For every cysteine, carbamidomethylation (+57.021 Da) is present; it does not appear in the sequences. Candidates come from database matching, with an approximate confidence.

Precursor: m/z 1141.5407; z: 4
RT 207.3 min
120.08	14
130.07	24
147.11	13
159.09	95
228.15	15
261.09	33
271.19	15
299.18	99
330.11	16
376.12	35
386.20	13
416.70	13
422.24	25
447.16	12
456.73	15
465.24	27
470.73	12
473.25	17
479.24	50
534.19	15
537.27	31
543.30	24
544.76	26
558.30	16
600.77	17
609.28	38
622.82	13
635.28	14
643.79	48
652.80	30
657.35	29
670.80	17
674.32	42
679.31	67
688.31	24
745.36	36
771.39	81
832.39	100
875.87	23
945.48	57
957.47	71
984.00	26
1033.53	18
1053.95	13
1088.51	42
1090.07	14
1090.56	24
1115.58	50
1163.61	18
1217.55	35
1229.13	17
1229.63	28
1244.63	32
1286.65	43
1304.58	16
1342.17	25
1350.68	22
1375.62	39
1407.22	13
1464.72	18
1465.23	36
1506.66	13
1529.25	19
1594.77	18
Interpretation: RAAPFNNWMESAMEDLQDMFIVHTIEEIEGLISAHDQFK
Probability: 0.99
Mass error: -0.2 ppm
Intensity explained: 92%
Organism: Homo sapiens
Explained peaks: 120.08 immonium F, 147.11 y1, 159.09 immonium W, 228.15 b2, 261.09 int ME, 271.19 a3, 299.18 b3, 376.12 int MED, 386.20 b7²⁺, 416.70 y7²⁺, 422.24 y3, 447.16 int AMED, 470.73 b8-NH3²⁺, 473.25 y8²⁺, 479.24 b8²⁺, 537.27 y4, 543.30 b5, 544.76 b9²⁺, 558.30 y10²⁺, 600.77 b10-NH3²⁺, 609.28 b10²⁺, 622.82 y11²⁺, 643.79 b11-H2O²⁺, 652.80 b11²⁺, 657.35 b6, 674.32 y5, 679.31 b12-H2O²⁺, 688.31 b12²⁺, 745.36 y6, 771.39 b7, 832.39 y7, 875.87 b15²⁺, 945.48 y8, 957.47 b8, 984.00 y17²⁺, 1033.53 y18²⁺, 1053.95 b18²⁺, 1088.51 b9, 1090.07 y19²⁺, 1115.58 y10, 1163.61 y20²⁺, 1217.55 b10, 1229.13 y21²⁺, 1229.63 y21²⁺+i, 1244.63 y11, 1286.65 y22²⁺, 1304.58 b11, 1342.17 y23-NH3²⁺, 1350.68 y23²⁺, 1375.62 b12, 1407.22 y24²⁺, 1464.72 y25²⁺, 1465.23 y25²⁺+i, 1506.66 b13, 1529.25 y26²⁺, 1594.77 y27²⁺

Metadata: Source organism: Homo sapiens. Conditions of this sample: material: cells. Proteins were subjected to digestion with trypsin. Fragmentation was done with HCD.